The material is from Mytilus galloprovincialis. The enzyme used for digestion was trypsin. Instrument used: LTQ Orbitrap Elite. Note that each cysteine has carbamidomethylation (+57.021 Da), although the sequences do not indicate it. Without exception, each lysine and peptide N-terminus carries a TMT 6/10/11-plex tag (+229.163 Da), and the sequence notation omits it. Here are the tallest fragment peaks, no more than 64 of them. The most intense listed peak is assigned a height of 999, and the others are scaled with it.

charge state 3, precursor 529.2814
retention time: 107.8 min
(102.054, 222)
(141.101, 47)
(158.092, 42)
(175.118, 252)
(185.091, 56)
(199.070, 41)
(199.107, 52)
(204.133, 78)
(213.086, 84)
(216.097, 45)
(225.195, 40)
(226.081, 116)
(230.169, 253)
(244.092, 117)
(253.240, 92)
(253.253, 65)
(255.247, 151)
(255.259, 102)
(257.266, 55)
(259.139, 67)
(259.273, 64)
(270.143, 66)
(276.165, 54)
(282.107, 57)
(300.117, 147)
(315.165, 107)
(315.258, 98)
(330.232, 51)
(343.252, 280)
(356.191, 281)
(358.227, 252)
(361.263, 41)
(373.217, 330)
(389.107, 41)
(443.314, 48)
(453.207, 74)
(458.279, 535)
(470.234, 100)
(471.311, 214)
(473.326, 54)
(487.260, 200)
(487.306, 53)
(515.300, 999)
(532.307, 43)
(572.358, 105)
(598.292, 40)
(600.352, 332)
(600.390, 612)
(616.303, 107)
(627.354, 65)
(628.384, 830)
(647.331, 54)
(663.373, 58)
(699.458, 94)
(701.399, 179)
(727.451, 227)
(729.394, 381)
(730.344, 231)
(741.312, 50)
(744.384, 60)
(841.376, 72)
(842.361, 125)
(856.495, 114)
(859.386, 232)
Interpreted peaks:
175.118,y1
276.165,y2
373.217,y3
487.260,y4
616.303,y5
730.344,y6
859.386,y7
343.252,b1
458.279,b2
515.300,b3
628.384,b4
727.451,b5
856.495,b6
158.092,y1-NH3
259.139,y2-NH3
356.191,y3-NH3
470.234,y4-NH3
598.292,y5-H2O
841.376,y7-H2O
842.361,y7-NH3
315.258,a1
487.306,a3
600.390,a4
699.458,a5
199.107,internal-PT
216.097,internal-EN-CO
226.081,internal-EN-H2O
244.092,internal-EN
102.054,Imm-E
230.169,intact tag
Peptide call: LN[Deamidated]GLVENENPTR
Confidence in the match: almost certain
Close rivals: none found
Elemental formula: C64[13C]4H113N18[15N]O24 | Theoretical neutral mass: 1584.8310 Da | Precursor error: -5.5 ppm | Backbone bonds with an ion: 11 of 11 | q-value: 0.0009 | Protein match: Vitellogenin (MGAL_10B083961, A0A8B6F3S5) | Species: Mytilus galloprovincialis | Neutral mass: 1584.822 Da | Order not shown by the fragments: none